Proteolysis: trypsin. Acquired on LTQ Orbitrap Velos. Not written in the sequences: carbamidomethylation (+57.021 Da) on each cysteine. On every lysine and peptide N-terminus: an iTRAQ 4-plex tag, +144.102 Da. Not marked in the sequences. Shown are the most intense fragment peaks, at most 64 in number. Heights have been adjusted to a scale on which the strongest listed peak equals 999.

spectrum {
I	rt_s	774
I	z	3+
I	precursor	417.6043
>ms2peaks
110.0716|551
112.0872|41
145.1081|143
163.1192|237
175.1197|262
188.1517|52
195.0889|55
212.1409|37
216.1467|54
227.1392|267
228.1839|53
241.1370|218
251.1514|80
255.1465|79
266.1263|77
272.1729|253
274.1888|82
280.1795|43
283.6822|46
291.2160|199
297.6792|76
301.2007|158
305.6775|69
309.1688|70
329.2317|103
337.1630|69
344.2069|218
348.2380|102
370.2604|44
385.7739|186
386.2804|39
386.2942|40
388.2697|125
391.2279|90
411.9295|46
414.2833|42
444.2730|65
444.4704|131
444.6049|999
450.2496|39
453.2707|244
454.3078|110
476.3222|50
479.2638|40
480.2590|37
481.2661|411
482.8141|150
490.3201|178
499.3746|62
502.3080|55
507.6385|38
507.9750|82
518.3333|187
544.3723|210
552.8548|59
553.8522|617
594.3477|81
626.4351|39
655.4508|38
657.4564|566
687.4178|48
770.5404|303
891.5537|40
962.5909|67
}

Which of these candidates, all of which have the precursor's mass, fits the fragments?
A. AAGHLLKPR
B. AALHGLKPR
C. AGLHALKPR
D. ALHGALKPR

Result: A, AAGHLLKPR.

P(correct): 99%
Interpreted peaks: 175.1197 = y1, 272.1729 = y2, 544.3723 = y3, 657.4564 = y4, 329.2317 = y4^2, 770.5404 = y5, 385.7739 = y5^2, 454.3078 = y6^2, 482.8141 = y7^2, 518.3333 = y8^2, 216.1467 = b1, 344.2069 = b3, 481.2661 = b4, 241.1370 = b4^2, 594.3477 = b5, 297.6792 = b5^2, 490.3201 = b7^2, 255.1465 = y2-17, 188.1517 = a1, 453.2707 = a4, 411.9295 = p-17^3, 195.0889 = internal GH, 251.1514 = internal HL, 266.1263 = internal AGH, 370.2604 = internal KP, 499.3746 = internal LLK, 110.0716 = immonium H, 112.0872 = immonium R-17